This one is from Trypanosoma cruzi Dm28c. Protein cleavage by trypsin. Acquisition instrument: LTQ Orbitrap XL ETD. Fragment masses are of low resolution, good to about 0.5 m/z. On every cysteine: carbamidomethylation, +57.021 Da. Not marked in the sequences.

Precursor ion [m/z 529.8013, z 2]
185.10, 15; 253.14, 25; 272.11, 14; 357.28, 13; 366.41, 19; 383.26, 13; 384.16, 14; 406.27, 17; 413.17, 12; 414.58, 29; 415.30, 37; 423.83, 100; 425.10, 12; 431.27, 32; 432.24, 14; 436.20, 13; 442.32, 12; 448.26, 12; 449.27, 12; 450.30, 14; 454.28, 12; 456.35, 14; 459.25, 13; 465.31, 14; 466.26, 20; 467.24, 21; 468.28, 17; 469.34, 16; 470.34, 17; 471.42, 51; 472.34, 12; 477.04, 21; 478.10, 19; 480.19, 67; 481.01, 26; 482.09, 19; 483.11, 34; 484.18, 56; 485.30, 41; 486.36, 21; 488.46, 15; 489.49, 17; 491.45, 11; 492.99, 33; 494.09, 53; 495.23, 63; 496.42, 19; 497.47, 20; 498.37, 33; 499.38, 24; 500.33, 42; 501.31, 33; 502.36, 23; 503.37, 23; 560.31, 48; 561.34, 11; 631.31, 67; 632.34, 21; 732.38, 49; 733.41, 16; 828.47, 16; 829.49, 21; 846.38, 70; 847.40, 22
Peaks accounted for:
* 431.27 = y3 +QKR
* 560.31 = y4 +E
* 631.31 = y5 +A
* 732.38 = y6 +T
* 846.38 = y7 +N
* 423.83 = y7^2
* 480.19 = y8^2 +L
* 185.10 = a2
* 561.34 = y4 isotope
* 632.34 = y5 isotope
* 733.41 = y6 isotope
* 847.40 = y7 isotope
Ranked matches: {"VLNTAEQKR": "99%"}
PTMs: none | Share of listed intensity explained: 31% | From protein: ATP-dependent Clp protease subunit (TCDM_12171, V5AYJ4) | Residues: 90-98 | Residues whose order the peaks leave open: Q7-R9